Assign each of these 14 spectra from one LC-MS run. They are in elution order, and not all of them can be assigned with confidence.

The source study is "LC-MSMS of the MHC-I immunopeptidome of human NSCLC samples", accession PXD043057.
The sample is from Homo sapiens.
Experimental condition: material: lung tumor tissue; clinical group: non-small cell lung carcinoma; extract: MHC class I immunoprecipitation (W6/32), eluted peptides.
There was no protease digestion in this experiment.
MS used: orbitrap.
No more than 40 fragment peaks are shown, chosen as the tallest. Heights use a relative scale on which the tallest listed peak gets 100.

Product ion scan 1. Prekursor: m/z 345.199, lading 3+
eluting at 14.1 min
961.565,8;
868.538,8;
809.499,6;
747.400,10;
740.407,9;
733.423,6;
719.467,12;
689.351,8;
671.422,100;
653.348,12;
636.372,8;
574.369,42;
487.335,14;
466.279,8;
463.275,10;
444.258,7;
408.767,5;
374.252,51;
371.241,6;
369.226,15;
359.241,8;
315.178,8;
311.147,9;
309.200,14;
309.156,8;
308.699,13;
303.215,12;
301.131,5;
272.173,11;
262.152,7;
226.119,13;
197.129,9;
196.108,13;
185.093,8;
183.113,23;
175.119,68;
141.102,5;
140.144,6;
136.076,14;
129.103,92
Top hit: M(ox)SKPSIAKR 0.99
Theoretical neutral mass: 1032.5750 Da; Explained intensity: 44%; Precursor neutral mass: 1032.575 Da
Peak annotations:
- 175.12: y1
- 185.09: internal-PS
- 303.22: y2
- 374.25: y3
- 487.34: y4
- 574.37: y5
- 671.42: y6
- 868.54: y8-H2O

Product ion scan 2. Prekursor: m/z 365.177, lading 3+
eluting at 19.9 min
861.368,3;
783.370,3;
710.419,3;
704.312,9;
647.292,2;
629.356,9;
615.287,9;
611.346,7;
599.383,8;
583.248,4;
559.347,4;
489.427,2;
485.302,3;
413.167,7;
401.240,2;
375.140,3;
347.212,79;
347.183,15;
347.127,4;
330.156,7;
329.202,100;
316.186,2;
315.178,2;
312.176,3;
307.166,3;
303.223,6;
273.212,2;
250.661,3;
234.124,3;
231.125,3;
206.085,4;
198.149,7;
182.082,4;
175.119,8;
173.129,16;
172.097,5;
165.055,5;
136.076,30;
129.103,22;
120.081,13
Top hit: KNFGGHRDY 0.90
Theoretical neutral mass: 1092.5101 Da; Explained intensity: 14%; Protein: TATA-binding protein-associated factor 2N (TAF15, Q92804); Precursor neutral mass: 1092.509 Da
Peak annotations:
- 120.08: immonium F
- 136.08: immonium Y
- 182.08: y1
- 647.29: y5
- 704.31: y6

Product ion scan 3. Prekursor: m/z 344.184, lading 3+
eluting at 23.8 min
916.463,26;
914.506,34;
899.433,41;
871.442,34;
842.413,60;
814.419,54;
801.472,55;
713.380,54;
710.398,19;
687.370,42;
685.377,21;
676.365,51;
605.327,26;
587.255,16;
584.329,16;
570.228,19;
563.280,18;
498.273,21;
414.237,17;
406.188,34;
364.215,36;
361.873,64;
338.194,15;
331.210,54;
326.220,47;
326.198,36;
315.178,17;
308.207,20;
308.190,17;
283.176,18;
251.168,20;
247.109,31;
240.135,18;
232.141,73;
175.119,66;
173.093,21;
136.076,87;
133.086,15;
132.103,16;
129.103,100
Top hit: DNSRNLVGR 0.99
Theoretical neutral mass: 1029.5316 Da; Explained intensity: 20%; Protein: Protein AF-10 (MLLT10, P55197); Precursor neutral mass: 1029.530 Da
Peak annotations:
- 175.12: y1
- 232.14: y2
- 331.21: y3
- 570.23: b5-NH3
- 587.26: b5
- 801.47: y7

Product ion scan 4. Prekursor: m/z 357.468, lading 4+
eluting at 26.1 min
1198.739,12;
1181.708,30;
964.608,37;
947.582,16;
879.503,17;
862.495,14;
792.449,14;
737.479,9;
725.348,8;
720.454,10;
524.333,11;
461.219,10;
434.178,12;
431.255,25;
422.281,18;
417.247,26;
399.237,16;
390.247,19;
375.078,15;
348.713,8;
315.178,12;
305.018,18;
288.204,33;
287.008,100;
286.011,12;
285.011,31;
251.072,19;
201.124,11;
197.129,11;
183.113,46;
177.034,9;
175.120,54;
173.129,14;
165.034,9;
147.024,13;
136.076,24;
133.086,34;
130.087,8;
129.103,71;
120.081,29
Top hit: EVQKRKQLELR 0.90
Theoretical neutral mass: 1425.8416 Da; Explained intensity: 23%; Protein: Non-POU domain-containing octamer-binding protein (NONO, Q15233); Precursor neutral mass: 1425.843 Da
Peak annotations:
- 175.12: y1
- 201.12: a2
- 288.20: y2
- 399.24: y3-H2O
- 417.25: y3
- 879.50: b7-H2O
- 1181.71: y9-NH3
- 1198.74: y9

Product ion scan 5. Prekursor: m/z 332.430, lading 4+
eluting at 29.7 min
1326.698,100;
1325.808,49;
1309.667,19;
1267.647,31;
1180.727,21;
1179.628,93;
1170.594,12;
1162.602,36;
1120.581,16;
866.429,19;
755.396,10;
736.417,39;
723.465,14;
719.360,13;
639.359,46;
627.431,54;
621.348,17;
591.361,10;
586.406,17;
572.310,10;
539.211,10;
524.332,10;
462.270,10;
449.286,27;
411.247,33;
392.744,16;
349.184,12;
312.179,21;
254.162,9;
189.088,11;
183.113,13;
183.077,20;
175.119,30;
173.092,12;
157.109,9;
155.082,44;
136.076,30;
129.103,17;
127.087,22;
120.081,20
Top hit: RRMQYNRRF 0.90
Theoretical neutral mass: 1325.6887 Da; Explained intensity: 21%; Protein: Ubiquitin-like FUBI-ribosomal protein eS30 fusion protein (FAU, P62861); Precursor neutral mass: 1325.691 Da
Peak annotations:
- 120.08: immonium F
- 136.08: immonium Y
- 157.11: b2^2
- 572.31: b4
- 755.40: y5
- 866.43: y6-NH3
- 1170.59: y8
- 1326.70: prec

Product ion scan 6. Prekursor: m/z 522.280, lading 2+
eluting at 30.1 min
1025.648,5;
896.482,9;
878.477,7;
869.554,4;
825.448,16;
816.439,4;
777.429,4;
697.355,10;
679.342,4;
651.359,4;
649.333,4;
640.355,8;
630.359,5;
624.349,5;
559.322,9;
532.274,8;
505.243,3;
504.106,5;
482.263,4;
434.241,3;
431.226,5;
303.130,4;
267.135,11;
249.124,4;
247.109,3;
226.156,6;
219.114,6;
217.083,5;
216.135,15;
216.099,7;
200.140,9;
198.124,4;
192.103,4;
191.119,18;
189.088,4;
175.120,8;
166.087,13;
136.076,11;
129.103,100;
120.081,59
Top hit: FAKSQSKTF 0.99
Theoretical neutral mass: 1042.5447 Da; Explained intensity: 52%; Protein: C3a anaphylatoxin chemotactic receptor (C3AR1, Q16581); Precursor neutral mass: 1042.545 Da
Peak annotations:
- 120.08: immonium F
- 166.09: y1
- 191.12: a2
- 198.12: internal-KS-H2O
- 200.14: internal-AK
- 216.10: internal-SQ
- 216.14: internal-KS
- 219.11: b2
- 249.12: y2-H2O
- 267.14: y2
- 303.13: internal-SQS
- 431.23: b8-NH3^2
- 434.24: b4
- 482.26: y4
- 649.33: b6
- 679.34: y6-H2O
- 697.36: y6
- 777.43: b7
- 825.45: y7
- 878.48: b8
- 896.48: y8

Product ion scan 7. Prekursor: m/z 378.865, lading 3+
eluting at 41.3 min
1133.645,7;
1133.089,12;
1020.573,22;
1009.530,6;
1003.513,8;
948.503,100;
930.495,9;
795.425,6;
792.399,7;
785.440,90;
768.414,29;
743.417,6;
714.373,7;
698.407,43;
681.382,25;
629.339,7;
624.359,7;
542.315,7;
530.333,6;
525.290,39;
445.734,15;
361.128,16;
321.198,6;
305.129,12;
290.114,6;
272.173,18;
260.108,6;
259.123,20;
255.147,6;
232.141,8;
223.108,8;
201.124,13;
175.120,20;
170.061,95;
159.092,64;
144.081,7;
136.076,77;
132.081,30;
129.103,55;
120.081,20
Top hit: WYSGVNRPR 0.99
Theoretical neutral mass: 1133.5730 Da; Explained intensity: 57%; Protein: Fatty acyl-CoA reductase 1 (FAR1, Q8WVX9); Precursor neutral mass: 1133.573 Da
Peak annotations:
- 136.08: immonium Y
- 159.09: immonium W
- 175.12: y1
- 255.15: y2-NH3
- 272.17: y2
- 321.20: y5^2
- 525.29: y4-NH3
- 542.32: y4
- 624.36: y5-NH3
- 681.38: y6-NH3
- 698.41: y6
- 768.41: y7-NH3
- 785.44: y7
- 930.50: y8-H2O
- 948.50: y8

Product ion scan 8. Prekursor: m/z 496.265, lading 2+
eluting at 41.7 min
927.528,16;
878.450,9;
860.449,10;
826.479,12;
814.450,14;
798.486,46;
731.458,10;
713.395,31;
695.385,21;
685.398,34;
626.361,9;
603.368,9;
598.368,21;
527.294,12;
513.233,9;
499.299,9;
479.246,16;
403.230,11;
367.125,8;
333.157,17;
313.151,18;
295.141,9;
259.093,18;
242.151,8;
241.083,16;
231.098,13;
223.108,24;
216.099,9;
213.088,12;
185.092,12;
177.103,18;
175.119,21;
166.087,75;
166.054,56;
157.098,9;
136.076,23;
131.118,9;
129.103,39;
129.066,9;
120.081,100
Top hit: IQREVSLM(ox) 0.99
Theoretical neutral mass: 990.5168 Da; Explained intensity: 33%; Protein: PHD and RING finger domain-containing protein 1 (PHRF1, Q9P1Y6); Precursor neutral mass: 990.515 Da
Peak annotations:
- 166.05: y1
- 242.15: b2
- 499.30: a4
- 527.29: b4
- 598.37: a5
- 626.36: b5
- 685.40: a6
- 695.39: b6-H2O
- 713.40: b6
- 798.49: a7
- 826.48: b7
- 878.45: y7

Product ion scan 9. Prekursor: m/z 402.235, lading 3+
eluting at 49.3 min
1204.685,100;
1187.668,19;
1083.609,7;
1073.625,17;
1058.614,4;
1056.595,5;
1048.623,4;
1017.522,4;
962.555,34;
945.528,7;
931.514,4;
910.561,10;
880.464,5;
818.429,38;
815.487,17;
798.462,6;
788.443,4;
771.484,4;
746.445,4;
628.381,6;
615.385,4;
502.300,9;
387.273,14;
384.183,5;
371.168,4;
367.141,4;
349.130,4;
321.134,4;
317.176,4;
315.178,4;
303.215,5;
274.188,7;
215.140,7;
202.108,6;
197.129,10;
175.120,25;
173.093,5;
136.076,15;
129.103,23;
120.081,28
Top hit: NYRRLDIVR 0.99
Theoretical neutral mass: 1203.6836 Da; Explained intensity: 30%; Protein: von Hippel-Lindau disease tumor suppressor (VHL, P40337); Precursor neutral mass: 1203.683 Da
Peak annotations:
- 136.08: immonium Y
- 175.12: y1
- 274.19: y2
- 387.27: y3
- 502.30: y4
- 615.39: y5
- 771.48: y6
- 818.43: b6
- 910.56: y7-NH3
- 931.51: b7
- 1073.63: y8-NH3

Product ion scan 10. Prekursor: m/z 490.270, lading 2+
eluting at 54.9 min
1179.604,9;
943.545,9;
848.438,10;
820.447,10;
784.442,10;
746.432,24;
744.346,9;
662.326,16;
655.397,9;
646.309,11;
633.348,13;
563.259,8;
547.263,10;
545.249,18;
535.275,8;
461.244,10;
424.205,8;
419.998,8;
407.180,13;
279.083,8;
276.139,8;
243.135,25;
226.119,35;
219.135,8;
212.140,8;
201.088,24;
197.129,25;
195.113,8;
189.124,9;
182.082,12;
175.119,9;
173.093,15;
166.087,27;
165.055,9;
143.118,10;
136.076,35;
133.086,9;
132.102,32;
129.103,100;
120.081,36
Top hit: KM(ox)MKIAEI 0.75; KMM(ox)KIAEI 0.10
Too few site-determining ions to place the modification firmly.
Protein: Coatomer subunit alpha (COPA, P53621); Precursor neutral mass: 978.525 Da
Peak annotations (first sequence):
- 132.10: y1
- 212.14: b2-CH4SO
- 243.14: y2-H2O
- 276.14: b2
- 407.18: b3
- 535.28: b4
- 655.40: b6-CH4SO
- 784.44: b7-CH4SO
- 820.45: a7
- 848.44: b7

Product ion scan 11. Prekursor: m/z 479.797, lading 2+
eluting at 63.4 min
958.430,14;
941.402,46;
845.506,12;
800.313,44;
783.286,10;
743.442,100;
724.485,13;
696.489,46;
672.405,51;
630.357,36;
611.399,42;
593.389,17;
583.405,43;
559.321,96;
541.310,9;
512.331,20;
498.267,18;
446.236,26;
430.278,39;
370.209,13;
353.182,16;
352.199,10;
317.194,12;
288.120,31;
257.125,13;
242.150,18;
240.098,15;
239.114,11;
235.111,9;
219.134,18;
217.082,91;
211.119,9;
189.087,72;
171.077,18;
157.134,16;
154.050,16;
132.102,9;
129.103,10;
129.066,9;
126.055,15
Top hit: VQRKVICI 0.90
Theoretical neutral mass: 957.5794 Da; Explained intensity: 18%; Protein: Aldo-keto reductase family 1 member A1 (AKR1A1, P14550); Precursor neutral mass: 957.579 Da
Peak annotations:
- 132.10: y1
- 235.11: y2
- 512.33: b4
- 583.41: a5
- 593.39: b5-H2O
- 611.40: b5
- 696.49: a6
- 724.49: b6

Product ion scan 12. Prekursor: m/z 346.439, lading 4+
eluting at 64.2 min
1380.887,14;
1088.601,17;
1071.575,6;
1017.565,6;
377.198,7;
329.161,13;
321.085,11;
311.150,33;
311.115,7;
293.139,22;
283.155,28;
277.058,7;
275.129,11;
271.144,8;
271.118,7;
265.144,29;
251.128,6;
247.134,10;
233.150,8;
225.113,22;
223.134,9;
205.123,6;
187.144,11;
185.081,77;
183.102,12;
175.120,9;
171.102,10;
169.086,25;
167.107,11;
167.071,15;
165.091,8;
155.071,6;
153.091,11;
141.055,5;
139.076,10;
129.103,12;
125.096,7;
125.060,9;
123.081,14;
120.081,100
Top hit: FFAERLNKAMR 0.90
Theoretical neutral mass: 1381.7289 Da; Explained intensity: 23%; Protein: Annexin A11 (ANXA11, P50995); Precursor neutral mass: 1381.727 Da
Peak annotations:
- 120.08: immonium F
- 175.12: y1
- 377.20: y3
- 1017.57: y8
- 1071.58: y9-NH3
- 1088.60: y9

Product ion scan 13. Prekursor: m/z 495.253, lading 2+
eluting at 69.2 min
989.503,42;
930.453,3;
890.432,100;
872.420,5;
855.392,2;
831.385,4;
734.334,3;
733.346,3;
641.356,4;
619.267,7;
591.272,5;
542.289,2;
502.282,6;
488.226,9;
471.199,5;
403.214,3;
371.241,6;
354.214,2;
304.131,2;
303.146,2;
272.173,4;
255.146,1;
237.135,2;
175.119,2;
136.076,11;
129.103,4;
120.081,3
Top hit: (pyro)-QGYRMPRV 0.90
Theoretical neutral mass: 988.4913 Da; Explained intensity: 44%; Protein: Tyrosine-protein kinase Lyn (LYN, P07948); Precursor neutral mass: 988.491 Da
Peak annotations:
- 136.08: immonium Y
- 304.13: a3
- 354.21: y3-NH3
- 371.24: y3
- 471.20: b4-NH3
- 488.23: b4
- 502.28: y4
- 591.27: a5
- 619.27: b5
- 641.36: y5-NH3
- 855.39: b7-NH3
- 872.42: b7
- 989.50: prec

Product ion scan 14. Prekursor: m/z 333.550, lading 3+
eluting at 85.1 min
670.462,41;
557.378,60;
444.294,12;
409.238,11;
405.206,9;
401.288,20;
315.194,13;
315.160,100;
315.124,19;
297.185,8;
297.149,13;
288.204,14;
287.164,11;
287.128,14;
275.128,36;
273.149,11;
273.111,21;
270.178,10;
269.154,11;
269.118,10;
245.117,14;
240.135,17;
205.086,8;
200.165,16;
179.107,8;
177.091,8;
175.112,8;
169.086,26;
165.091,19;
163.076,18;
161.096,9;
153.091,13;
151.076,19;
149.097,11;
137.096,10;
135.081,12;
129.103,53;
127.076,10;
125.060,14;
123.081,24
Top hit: AEKIGVIRL 0.99
Theoretical neutral mass: 997.6284 Da; Explained intensity: 18%; Protein: Dystonin (DST, Q03001); Precursor neutral mass: 997.628 Da
Peak annotations:
- 288.20: y2
- 401.29: y3
- 557.38: y5
- 670.46: y6